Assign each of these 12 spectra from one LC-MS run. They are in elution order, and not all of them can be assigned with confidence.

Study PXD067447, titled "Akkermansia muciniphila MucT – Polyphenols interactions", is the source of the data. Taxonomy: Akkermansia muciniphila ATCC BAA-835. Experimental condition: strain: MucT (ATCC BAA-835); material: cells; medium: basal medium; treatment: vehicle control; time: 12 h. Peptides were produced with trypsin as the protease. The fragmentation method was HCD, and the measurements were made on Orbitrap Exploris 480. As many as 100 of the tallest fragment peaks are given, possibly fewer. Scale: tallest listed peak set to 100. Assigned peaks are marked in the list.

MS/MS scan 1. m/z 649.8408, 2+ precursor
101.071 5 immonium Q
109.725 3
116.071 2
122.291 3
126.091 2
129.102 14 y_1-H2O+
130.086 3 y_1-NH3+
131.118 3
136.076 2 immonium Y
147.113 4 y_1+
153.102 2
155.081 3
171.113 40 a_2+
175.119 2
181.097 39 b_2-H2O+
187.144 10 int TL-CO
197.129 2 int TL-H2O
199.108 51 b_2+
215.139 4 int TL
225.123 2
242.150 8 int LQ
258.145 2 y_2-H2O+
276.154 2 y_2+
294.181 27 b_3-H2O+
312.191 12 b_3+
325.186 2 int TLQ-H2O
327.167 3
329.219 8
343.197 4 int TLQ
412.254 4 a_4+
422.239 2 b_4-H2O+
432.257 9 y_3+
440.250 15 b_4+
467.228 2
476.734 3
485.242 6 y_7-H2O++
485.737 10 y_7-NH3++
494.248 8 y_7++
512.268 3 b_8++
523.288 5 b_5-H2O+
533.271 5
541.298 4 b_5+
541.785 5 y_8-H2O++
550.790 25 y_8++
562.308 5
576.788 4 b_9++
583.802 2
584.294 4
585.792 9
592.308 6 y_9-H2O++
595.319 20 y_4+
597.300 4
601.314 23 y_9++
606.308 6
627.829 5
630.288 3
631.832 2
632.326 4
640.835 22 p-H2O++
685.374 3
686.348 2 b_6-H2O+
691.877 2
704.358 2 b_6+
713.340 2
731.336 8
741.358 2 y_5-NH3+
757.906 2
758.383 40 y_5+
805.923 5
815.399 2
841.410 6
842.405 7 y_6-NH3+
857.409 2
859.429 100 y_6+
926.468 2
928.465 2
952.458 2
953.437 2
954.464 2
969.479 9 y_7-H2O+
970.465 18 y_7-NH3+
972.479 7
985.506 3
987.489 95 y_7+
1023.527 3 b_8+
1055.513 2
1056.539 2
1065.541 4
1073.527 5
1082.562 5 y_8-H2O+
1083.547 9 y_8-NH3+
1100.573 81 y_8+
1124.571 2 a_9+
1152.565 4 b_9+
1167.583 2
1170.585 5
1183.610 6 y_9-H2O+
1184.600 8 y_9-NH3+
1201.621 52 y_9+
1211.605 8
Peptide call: PTLQTYYREK
Reliability: firm
Not ruled out: n/a

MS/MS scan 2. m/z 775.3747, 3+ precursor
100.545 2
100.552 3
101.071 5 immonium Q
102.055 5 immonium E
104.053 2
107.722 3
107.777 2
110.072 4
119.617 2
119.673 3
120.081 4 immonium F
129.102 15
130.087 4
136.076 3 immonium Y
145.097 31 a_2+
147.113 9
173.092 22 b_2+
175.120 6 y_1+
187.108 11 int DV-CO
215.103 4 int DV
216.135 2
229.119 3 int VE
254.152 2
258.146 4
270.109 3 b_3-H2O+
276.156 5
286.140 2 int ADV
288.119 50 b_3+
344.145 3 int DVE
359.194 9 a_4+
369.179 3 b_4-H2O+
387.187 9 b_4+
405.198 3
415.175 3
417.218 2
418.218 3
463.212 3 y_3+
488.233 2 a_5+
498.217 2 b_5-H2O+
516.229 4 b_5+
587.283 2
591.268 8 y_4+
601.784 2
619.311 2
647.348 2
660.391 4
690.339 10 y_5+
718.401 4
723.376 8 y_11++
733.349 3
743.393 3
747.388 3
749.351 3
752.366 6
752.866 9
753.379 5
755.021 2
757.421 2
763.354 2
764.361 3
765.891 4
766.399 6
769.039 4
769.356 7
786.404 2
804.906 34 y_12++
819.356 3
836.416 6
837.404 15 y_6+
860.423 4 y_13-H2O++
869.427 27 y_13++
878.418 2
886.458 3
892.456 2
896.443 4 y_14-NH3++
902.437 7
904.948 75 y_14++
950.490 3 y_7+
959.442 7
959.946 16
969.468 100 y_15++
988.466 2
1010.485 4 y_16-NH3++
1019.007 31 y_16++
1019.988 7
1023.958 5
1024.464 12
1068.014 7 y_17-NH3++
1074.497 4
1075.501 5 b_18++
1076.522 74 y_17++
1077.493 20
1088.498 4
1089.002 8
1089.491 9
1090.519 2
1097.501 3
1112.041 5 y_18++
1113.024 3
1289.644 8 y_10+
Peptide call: TADVEAEYRPNQLFVQNC[Propionamide]R
Reliability: fair
Not ruled out: n/a

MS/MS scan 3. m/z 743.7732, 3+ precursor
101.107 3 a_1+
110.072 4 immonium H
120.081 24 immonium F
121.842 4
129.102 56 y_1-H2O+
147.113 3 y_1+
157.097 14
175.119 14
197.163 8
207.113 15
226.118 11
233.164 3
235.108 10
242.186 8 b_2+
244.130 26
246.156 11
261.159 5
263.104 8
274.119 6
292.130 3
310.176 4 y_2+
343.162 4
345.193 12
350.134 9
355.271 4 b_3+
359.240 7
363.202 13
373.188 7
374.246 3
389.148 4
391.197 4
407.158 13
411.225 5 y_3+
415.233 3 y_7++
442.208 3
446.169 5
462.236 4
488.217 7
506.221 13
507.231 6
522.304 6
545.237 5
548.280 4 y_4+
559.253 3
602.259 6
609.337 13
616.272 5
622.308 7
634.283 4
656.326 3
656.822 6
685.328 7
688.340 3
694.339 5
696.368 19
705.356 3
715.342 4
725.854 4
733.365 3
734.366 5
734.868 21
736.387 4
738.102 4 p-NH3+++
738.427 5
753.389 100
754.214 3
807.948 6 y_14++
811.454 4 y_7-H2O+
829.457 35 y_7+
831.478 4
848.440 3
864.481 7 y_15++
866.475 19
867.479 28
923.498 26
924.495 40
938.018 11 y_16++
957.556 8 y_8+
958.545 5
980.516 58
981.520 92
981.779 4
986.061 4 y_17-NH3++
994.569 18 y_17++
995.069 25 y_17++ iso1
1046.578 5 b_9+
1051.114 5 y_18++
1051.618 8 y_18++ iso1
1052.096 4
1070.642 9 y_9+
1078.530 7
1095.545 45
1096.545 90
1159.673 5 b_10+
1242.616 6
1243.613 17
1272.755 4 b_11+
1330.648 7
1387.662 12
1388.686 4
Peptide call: KILFLESNTLLKPAIHTYK
Reliability: good
Not ruled out: n/a

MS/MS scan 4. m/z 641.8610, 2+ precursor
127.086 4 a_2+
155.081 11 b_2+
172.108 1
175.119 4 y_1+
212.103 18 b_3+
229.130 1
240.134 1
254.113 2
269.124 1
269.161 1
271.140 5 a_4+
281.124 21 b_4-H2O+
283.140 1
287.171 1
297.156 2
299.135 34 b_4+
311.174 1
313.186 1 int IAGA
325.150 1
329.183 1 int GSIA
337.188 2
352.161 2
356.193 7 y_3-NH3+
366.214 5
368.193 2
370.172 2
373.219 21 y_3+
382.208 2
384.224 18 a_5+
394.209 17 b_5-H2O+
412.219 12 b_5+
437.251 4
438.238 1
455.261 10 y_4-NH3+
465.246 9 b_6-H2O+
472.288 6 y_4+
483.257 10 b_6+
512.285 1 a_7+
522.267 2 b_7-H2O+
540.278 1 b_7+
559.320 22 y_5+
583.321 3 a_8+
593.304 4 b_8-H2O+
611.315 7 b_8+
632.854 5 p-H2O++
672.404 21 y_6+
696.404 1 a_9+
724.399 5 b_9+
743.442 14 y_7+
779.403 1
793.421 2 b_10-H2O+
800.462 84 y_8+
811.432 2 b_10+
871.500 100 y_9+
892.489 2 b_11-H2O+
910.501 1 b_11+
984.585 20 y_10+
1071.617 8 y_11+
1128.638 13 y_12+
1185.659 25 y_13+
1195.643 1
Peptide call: PGGSIAGAISVPTR
Reliability: firm
Not ruled out: n/a

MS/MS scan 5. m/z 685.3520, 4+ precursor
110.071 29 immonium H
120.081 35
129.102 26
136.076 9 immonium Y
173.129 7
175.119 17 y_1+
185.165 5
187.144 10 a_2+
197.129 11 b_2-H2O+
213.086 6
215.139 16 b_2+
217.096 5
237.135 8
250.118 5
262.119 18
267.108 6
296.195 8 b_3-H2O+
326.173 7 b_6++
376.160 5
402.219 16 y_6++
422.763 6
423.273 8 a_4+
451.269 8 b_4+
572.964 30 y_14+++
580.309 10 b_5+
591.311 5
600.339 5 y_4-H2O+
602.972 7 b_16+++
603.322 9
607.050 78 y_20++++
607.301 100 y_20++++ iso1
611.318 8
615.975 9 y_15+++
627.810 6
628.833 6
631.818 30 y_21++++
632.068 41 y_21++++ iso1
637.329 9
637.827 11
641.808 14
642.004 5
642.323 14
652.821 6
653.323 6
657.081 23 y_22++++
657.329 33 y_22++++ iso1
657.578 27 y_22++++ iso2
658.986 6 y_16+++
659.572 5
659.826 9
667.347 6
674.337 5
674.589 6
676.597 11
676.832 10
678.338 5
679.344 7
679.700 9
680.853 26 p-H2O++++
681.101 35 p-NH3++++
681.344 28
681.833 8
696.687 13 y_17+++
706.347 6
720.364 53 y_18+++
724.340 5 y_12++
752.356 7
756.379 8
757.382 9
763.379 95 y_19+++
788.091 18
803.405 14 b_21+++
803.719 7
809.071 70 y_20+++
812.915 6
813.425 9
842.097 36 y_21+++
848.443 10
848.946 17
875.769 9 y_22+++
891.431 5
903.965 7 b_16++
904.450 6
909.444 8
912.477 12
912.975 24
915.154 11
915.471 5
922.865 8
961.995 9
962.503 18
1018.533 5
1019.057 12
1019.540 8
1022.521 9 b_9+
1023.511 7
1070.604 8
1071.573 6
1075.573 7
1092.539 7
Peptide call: LTVHEALEELRHSGYAENAC[Propionamide]LRR
Reliability: fair
Not ruled out: n/a

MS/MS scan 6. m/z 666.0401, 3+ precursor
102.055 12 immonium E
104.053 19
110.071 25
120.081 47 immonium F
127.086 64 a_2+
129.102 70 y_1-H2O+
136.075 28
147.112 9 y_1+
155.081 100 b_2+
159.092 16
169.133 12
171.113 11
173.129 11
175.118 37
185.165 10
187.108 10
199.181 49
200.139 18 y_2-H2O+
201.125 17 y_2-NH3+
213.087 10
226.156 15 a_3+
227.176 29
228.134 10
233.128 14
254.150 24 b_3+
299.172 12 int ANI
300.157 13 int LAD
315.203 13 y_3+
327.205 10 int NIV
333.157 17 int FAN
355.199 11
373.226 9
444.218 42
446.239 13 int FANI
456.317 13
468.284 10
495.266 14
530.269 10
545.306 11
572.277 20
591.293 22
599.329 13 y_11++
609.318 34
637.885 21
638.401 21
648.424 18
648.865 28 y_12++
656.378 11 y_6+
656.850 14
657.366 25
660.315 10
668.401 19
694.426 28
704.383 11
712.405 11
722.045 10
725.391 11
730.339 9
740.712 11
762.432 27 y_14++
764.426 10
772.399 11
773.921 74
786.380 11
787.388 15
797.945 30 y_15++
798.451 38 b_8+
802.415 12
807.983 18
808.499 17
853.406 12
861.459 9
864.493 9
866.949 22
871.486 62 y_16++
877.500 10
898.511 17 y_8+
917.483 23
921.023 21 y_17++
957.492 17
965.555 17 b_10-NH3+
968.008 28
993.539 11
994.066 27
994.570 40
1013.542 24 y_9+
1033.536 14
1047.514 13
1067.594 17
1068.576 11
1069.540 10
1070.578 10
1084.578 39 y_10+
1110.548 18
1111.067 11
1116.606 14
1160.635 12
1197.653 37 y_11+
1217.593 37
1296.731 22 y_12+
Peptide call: GPVFANIVLADEINRAPAK selected as M+1
Reliability: firm
Not ruled out: n/a

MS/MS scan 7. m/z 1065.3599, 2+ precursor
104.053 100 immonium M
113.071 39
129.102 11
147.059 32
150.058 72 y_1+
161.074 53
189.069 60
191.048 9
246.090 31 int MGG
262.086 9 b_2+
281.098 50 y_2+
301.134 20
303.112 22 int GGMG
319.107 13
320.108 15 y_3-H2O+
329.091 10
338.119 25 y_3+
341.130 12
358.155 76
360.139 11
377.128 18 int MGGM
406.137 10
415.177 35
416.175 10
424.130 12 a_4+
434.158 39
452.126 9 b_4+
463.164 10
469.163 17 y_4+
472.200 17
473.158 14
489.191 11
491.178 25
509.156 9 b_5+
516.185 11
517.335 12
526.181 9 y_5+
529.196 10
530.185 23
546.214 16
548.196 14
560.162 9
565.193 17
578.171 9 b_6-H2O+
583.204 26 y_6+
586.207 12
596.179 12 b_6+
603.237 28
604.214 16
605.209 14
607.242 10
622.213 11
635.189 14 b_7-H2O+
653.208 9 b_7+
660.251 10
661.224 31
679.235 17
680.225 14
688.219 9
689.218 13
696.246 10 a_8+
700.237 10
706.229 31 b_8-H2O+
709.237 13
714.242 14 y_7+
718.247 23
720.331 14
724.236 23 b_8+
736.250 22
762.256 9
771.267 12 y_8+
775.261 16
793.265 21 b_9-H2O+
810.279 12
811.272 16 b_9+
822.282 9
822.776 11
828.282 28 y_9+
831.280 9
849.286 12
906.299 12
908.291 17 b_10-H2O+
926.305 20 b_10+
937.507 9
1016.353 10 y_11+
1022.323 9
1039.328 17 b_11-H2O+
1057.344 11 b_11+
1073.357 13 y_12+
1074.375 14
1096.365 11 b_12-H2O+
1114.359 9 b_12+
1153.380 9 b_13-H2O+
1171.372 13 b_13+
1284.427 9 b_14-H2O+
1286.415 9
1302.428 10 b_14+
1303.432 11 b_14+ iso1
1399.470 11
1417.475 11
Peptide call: SC[Propionamide]SCGSGASDMGGMGGMGGMGMM
Reliability: fair
Not ruled out: n/a

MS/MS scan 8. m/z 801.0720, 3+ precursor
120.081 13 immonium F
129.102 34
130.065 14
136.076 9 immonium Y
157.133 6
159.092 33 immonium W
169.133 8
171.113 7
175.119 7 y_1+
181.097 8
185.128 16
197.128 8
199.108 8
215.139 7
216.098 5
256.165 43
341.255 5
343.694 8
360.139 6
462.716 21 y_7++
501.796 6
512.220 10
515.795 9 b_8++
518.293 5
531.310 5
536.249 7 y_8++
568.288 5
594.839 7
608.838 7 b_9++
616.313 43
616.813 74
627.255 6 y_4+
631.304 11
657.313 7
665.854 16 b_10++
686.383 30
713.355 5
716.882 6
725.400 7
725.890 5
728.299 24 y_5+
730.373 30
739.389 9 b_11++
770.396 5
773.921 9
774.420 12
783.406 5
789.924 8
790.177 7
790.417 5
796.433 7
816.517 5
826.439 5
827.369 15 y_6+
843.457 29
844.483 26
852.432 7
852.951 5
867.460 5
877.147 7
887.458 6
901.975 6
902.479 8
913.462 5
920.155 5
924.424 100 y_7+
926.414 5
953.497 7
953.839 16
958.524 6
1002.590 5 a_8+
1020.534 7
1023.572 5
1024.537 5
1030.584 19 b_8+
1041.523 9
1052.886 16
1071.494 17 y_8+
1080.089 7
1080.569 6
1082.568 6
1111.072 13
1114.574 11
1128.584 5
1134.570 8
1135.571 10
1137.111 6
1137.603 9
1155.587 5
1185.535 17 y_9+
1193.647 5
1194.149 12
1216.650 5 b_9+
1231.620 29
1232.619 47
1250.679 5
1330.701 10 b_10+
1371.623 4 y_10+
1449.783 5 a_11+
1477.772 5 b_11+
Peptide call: IKRPSYVWWNFPVTDYC[Propionamide]R
Reliability: fair
Not ruled out: n/a

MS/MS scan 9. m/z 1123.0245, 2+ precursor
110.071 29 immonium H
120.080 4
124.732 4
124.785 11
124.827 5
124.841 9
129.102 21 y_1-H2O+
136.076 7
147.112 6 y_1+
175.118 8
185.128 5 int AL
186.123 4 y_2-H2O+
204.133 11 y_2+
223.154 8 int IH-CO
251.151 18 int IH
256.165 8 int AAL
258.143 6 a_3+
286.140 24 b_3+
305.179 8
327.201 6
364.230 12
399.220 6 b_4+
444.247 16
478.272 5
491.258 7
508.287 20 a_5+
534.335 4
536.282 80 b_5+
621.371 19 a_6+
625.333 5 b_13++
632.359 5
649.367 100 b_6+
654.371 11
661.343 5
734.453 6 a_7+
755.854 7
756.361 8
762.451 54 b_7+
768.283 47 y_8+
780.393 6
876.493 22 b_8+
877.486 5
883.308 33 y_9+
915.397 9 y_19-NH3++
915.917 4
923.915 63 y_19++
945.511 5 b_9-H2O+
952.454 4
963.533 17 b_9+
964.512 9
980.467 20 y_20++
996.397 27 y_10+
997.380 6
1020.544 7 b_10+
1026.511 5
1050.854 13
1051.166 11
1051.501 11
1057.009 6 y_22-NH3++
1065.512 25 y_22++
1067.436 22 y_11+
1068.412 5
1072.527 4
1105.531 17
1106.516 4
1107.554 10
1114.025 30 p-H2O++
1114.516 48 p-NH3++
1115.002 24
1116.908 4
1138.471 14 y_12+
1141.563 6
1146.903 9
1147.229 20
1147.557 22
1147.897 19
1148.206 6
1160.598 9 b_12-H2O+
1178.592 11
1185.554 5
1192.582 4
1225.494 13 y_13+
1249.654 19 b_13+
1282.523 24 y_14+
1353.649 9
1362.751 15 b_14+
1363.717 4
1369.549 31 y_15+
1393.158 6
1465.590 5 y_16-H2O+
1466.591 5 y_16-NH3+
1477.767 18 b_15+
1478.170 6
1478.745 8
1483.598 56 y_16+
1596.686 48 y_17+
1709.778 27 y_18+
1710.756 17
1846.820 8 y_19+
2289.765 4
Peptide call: DGIIHLINSGSAALDGCM[Oxidation]ACT[Dehydrated]GK
Reliability: tentative
Not ruled out: n/a

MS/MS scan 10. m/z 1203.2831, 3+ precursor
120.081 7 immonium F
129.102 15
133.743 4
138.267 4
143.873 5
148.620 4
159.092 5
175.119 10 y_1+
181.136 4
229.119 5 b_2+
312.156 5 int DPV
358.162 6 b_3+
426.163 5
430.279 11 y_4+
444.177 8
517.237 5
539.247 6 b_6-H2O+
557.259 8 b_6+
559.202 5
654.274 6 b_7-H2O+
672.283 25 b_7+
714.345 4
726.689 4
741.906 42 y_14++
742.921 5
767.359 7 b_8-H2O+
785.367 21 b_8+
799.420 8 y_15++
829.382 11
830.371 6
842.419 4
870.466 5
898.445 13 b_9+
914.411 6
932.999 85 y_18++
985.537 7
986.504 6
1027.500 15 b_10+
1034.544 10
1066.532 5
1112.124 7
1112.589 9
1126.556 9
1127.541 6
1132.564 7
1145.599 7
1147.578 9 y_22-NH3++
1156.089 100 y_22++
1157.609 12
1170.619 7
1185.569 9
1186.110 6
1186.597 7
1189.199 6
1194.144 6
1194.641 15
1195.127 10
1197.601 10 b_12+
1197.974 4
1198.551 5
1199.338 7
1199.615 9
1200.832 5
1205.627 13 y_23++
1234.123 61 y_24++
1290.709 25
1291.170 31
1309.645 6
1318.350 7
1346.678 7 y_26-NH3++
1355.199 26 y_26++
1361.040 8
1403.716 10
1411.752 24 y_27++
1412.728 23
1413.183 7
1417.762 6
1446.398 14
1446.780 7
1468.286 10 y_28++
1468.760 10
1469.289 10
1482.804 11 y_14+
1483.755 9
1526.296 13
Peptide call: IDEAGADIIEIGVPFSDPVADGPVIEQASRDALAR selected as M+1
Reliability: good
Not ruled out: n/a

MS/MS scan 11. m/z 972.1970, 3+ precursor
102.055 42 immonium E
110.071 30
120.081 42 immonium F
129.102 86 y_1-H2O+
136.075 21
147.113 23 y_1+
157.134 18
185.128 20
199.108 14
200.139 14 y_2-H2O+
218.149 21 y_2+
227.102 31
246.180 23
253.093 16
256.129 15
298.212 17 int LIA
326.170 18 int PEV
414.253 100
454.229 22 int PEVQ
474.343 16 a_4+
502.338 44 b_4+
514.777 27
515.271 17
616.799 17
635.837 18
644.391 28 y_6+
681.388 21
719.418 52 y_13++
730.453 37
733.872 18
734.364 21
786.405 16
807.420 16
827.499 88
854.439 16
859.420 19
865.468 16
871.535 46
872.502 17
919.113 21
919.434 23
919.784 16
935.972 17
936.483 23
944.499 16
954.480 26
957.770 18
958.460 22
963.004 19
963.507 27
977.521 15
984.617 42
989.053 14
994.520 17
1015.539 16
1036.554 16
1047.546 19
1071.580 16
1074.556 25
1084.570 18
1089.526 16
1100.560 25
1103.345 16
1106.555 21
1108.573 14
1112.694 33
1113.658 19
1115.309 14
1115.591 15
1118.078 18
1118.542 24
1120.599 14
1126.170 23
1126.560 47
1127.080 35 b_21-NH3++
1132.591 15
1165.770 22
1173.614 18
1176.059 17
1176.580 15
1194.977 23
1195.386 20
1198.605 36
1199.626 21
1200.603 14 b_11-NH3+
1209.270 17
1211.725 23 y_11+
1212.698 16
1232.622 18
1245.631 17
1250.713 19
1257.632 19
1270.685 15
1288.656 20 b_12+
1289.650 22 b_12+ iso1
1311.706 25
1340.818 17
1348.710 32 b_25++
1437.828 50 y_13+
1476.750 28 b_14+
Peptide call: KIFIPMLGDDSASTPEVQLNLAELIAK selected as M+1
Reliability: good
Not ruled out: n/a

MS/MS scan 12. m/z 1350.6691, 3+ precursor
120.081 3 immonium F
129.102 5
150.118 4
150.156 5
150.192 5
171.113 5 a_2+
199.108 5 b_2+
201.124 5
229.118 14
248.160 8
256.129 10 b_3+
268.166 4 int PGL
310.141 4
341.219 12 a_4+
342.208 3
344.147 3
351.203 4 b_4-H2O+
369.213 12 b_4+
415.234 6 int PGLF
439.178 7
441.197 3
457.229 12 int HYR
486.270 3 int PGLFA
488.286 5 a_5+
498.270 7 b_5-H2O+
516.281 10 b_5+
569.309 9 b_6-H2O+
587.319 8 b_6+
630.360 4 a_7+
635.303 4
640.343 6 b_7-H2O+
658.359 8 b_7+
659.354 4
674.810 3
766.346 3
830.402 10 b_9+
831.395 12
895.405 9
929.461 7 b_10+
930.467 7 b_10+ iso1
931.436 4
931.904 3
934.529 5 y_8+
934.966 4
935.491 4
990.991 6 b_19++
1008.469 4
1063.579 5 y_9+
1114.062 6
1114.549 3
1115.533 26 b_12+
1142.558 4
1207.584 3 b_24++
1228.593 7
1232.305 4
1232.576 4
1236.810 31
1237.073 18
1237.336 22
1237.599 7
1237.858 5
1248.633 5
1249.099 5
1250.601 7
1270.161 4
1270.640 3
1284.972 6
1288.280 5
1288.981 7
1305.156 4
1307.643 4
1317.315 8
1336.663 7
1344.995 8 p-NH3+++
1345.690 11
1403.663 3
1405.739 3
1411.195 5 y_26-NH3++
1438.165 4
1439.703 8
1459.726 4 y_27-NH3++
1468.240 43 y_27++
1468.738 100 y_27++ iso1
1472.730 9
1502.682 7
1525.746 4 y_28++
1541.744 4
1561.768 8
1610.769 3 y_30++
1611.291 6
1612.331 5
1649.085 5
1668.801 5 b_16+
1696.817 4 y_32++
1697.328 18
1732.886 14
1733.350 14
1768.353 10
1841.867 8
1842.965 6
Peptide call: TPGLFAAGDVADPHYRQAISSAGMGC[Propionamide]SAAIEAERYLLGL
Reliability: speculative
Not ruled out: n/a